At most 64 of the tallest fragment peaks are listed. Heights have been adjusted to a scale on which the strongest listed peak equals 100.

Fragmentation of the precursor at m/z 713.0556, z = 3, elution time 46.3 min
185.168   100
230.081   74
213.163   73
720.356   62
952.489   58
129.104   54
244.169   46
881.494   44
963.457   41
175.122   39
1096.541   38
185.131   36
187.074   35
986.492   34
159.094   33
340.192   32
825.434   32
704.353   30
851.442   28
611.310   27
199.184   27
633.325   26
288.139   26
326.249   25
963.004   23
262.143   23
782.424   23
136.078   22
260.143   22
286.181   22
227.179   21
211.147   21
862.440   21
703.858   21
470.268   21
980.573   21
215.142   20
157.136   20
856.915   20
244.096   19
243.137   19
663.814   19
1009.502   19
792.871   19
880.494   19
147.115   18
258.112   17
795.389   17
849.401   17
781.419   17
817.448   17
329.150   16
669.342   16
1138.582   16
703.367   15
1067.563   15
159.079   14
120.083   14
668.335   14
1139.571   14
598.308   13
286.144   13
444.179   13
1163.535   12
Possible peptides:
1. VLLVKPLTYM(+15.99)NESGQC(+57.02)IR: 99%
Modifications: oxidation on M10 and carbamidomethylation on C16
Precursor mass error: +17.7 ppm
Intensity explained: 25%
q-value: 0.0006
Taxon: Brochothrix thermosphacta
Observed mass: 2136.145 Da
Residues whose order the peaks leave open: V1-L2, P6-N11, G14-I17
Fragment ions:
  185.168 a2
  213.163 b2
  720.356 y6
  175.122 y1
  633.325 y5
  326.249 b3
  963.004 y16++
  136.078 Y immonium
  856.915 y14++
  792.871 y13++
  849.401 y7
Probably co-isolated: GEADAVVLSAEYAK/2 at m/z 711.87, with y1 147.115, b2 187.074, b3 258.112, b5 444.179, y6 668.335, y7 781.419, y8 880.494

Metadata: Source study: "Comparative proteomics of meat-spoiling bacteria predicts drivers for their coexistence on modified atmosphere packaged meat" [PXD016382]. Sample conditions: material: bacterial cells; medium: meat simulation medium; time: exponential growth phase. Enzyme used for proteolysis: trypsin. Spectra from Q Exactive HF-X, fragmentation method HCD.